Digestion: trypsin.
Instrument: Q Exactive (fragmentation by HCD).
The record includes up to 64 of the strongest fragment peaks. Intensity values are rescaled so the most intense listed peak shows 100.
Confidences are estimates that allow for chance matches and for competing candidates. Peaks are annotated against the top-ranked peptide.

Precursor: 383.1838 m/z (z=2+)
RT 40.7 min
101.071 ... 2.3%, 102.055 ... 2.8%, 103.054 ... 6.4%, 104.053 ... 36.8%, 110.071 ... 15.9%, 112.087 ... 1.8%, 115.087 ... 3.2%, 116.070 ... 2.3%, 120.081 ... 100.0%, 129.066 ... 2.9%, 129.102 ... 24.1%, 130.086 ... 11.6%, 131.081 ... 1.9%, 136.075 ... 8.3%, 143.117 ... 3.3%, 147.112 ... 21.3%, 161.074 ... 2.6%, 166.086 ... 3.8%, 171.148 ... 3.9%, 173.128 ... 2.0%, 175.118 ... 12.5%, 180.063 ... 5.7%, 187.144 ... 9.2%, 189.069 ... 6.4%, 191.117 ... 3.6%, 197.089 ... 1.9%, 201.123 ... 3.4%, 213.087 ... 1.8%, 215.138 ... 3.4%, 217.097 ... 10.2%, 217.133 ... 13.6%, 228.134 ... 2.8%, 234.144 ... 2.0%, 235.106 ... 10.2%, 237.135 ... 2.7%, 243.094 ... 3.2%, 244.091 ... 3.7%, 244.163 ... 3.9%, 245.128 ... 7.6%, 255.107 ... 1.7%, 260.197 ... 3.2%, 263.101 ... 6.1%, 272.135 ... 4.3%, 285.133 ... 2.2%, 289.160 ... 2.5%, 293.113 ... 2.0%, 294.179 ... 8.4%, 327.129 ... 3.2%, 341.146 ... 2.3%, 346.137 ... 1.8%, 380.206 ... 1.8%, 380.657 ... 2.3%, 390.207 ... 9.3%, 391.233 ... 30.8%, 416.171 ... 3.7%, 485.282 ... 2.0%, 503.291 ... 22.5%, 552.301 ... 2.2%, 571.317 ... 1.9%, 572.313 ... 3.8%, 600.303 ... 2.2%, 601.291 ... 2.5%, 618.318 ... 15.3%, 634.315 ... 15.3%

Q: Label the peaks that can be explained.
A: 147.112 y1 +K, 294.179 y2 +F, 391.233 y3 +P, 634.315 y6 +GAD, 189.069 b2 +MG, 129.102 y1-H2O, 130.086 y1-NH3, 161.074 a2, 101.071 internal GA-CO, 129.066 internal GA, 213.087 internal DP, 217.133 internal PF-CO, 244.091 internal GAD, 245.128 internal PF, 341.146 internal GADP, 104.053 Imm-M, 120.081 Imm-F

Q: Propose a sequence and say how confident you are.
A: {"MGADPFK": "98%"}

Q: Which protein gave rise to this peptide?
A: Elongation factor G, mitochondrial (MEF1, A0AAV5QVK4, Saccharomycopsis crataegensis), residues 202 to 208.

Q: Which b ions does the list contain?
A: b2.

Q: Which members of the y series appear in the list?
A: y1, y2, y3 and y6.